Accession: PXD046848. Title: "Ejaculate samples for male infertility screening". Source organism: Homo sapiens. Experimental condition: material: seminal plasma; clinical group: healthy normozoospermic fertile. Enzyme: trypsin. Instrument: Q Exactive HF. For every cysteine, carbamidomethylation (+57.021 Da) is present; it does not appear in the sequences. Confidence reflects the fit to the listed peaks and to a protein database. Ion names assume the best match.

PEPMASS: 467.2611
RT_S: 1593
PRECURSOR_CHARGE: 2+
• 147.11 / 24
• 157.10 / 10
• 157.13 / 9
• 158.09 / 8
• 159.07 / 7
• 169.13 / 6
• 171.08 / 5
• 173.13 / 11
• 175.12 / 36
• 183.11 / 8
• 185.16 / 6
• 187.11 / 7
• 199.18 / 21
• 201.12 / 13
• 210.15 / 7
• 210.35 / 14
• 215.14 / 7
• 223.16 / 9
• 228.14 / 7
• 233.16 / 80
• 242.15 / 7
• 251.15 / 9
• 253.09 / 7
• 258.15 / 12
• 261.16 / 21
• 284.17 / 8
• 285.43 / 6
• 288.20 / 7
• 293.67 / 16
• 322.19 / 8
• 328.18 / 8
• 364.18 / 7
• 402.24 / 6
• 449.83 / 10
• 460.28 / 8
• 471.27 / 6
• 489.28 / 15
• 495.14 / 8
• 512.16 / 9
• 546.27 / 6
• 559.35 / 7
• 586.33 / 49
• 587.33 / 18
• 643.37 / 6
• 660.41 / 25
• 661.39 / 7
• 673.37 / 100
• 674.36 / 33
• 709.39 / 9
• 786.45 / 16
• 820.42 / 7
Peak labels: y1 +R (175.12); y2 +L (288.20); y3 +N (402.24); y4 +S (489.28); y5 +P (586.33); y5^2 (293.67); y6 +S (673.37); y7 +L (786.45); b2 +FL (261.16); y1-NH3 (158.09); y4-H2O (471.27); y6-H2O^2 (328.18); a2 (233.16); LS-CO internal (173.13); LS-H2O internal (183.11); LS internal (201.12)
Possible peptides:
  FLSPSNLR - very high
Theoretical neutral mass: 932.5080 Da | Intensity explained: 53% | Bond coverage: 7 of 7 | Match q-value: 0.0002 | Protein match: Metalloreductase STEAP4 (STEAP4, Q687X5) | Protein positions: 406-413 | Protein's organism: Homo sapiens | Neutral mass: 932.508 Da